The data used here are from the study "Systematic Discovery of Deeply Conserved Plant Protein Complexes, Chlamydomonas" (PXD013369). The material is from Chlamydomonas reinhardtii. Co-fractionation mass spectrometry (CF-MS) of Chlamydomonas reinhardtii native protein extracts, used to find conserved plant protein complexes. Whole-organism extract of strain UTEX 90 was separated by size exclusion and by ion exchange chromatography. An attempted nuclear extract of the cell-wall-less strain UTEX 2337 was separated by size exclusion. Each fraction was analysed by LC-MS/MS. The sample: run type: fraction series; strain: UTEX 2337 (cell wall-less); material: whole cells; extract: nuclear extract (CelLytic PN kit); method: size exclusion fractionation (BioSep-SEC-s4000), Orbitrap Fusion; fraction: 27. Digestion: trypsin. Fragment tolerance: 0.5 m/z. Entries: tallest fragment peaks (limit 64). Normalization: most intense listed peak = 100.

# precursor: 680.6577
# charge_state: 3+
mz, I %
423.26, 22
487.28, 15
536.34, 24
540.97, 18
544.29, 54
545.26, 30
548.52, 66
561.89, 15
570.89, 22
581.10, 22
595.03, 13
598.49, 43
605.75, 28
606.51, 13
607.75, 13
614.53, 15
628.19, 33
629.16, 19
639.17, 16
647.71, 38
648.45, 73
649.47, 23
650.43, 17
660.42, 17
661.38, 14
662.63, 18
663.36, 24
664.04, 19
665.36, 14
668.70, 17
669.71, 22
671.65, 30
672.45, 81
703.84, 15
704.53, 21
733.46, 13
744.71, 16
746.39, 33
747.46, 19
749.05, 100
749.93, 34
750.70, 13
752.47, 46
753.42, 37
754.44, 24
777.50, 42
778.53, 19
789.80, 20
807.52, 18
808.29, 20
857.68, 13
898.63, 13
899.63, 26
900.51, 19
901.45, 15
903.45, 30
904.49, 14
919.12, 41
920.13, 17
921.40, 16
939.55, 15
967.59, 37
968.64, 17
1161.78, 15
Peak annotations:
mz,ion
487.28,y5
544.29,y6
746.39,y8
423.26,y9^2+
540.97,b9^2+
598.49,b10^2+
647.71,b11^2+
749.05,b13^2+
777.50,b14^2+
919.12,b17^2+
747.46,y8 13C
Potential peptides:
* RHPNGFEIEDVAMGPAN[Deamidated]GK [likely, 75%]
Precursor neutral mass: 2038.951 Da